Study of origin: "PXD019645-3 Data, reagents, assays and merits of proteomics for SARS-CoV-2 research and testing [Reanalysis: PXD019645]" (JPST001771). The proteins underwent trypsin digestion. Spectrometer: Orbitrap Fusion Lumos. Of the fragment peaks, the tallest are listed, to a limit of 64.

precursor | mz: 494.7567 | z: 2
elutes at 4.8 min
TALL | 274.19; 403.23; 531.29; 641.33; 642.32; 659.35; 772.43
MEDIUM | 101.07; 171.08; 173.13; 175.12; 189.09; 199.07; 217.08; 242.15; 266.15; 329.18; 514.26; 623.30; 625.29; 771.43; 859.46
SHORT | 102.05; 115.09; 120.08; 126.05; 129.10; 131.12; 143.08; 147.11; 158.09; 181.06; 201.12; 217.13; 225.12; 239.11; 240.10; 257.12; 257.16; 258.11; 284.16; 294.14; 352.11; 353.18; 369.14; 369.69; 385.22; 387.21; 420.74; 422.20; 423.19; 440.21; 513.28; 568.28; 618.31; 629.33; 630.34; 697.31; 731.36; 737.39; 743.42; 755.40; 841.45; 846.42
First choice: ESLQQEVR
Confidence: almost certain, 99%
Other contenders: nothing close
Modified residues: none
Matched intensity: 80%
Cleavages seen: 7 of 7
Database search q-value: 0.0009
Ions assigned:
Imm-Q: 101.07
a1: 102.05
y1-NH3: 158.09
internal SL-CO: 173.13
y1: 175.12
a2: 189.09
b2-H2O: 199.07
internal SL: 201.12
b2: 217.08
internal QE-H2O: 240.10
internal LQ: 242.15
internal QQ: 257.12
y2-NH3: 257.16
internal QE: 258.11
y4^2: 266.15
y2: 274.19
y3-H2O: 385.22
y3: 403.23
b4-H2O: 440.21
y4-H2O: 513.28
y4-NH3: 514.26
y4: 531.29
b5-H2O: 568.28
y5-H2O: 641.33
y5-NH3: 642.32
y5: 659.35
b6-H2O: 697.31
y6-NH3: 755.40
y6: 772.43
y7-H2O: 841.45
y7: 859.46